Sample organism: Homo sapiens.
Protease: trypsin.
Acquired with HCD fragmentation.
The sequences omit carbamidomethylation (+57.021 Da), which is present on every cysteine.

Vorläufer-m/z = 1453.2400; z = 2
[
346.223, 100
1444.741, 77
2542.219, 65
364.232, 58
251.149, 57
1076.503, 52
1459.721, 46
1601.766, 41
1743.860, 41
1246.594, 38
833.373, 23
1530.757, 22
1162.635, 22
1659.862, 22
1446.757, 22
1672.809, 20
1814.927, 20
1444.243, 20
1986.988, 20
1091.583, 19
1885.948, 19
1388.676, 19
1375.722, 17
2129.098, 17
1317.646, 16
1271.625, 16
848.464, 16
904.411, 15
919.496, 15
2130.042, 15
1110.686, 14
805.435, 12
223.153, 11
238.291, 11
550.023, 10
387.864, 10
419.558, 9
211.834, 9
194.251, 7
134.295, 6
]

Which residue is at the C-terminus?
Arginine (R)

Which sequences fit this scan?
* HLLPTSGAAATAAAAAAAAAAVTAASTSYYGR - very strong

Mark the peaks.
223.153 -> a(2)+ | 251.149 -> b(2)+ | 346.223 -> b(3)-H2O+ | 364.232 -> b(3)+ | 833.373 -> y(7)+ | 848.464 -> b(9)+ | 904.411 -> y(8)+ | 919.496 -> b(10)+ | 1076.503 -> y(10)+ | 1091.583 -> b(12)+ | 1162.635 -> b(13)+ | 1246.594 -> y(12)+ | 1271.625 -> y(29)++ | 1317.646 -> y(13)+ | 1375.722 -> b(16)+ | 1388.676 -> y(14)+ | 1444.243 -> precursor-H2O++ | 1444.741 -> precursor-NH3++ | 1446.757 -> b(17)+ | 1459.721 -> y(15)+ | 1530.757 -> y(16)+ | 1601.766 -> y(17)+ | 1659.862 -> b(20)+ | 1672.809 -> y(18)+ | 1743.860 -> y(19)+ | 1814.927 -> y(20)+ | 1885.948 -> y(21)+ | 1986.988 -> y(22)+ | 2129.098 -> y(24)+ | 2542.219 -> y(29)+

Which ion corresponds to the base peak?
Peak at m/z 346.223, assigned b(3)-H2O+: the first 3 residues (HLL), charge 1+ after loss of water.

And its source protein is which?
RNA-binding protein 4 (RBM4, Q9BWF3), residues 275 to 306.

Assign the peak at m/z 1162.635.
The ion at m/z 1162.635 is b(13)+, corresponding to the first 13 residues (HLLPTSGAAATAA), charge 1+.

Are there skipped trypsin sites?
Zero missed sites.